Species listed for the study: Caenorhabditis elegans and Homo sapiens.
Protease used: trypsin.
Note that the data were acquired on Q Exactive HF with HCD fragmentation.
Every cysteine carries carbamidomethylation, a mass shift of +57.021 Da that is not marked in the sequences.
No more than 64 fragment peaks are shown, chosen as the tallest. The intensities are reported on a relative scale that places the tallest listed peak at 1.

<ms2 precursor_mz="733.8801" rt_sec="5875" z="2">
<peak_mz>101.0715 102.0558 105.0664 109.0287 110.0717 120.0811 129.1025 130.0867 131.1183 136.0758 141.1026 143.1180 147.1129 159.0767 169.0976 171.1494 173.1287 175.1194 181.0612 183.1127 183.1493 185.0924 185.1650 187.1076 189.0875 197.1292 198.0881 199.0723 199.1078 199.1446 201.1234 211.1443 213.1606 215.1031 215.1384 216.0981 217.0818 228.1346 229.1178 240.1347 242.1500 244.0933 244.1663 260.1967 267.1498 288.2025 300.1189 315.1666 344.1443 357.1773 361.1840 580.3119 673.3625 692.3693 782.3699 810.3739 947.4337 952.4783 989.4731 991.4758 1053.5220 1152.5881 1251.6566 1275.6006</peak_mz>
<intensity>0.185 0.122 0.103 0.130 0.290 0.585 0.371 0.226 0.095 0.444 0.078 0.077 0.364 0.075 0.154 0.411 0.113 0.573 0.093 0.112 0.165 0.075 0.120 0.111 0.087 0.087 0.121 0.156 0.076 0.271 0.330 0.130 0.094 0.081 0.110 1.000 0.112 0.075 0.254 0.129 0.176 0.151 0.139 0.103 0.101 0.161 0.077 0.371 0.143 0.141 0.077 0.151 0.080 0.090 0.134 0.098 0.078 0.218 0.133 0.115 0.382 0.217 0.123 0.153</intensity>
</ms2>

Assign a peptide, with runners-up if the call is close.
{"SQVVTGISDYEIR": "99%"}

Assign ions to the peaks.
y(1) at 175.12; y(2) at 288.20; y(4) at 580.31; y(6) at 782.37; y(8) at 952.48; y(9) at 1053.52; y(10) at 1152.59; y(11) at 1251.66; b(2) at 216.10; b(3) at 315.17; b(2)-18 at 198.09; b(2)-17 at 199.07; b(12)-17 at 1275.60; immonium Q at 101.07; immonium E at 102.06; immonium Y at 136.08

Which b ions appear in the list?
b2 and b3.

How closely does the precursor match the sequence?
Referenced to the computed m/z of 733.8779, the error is +3.0 ppm.

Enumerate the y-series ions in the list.
y1, y2, y4, y6, y8, y9, y10 and y11.

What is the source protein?
Dipeptidyl Peptidase Four (IV) family (dpf-3, H2KZK7, Caenorhabditis elegans), residues 152 to 164.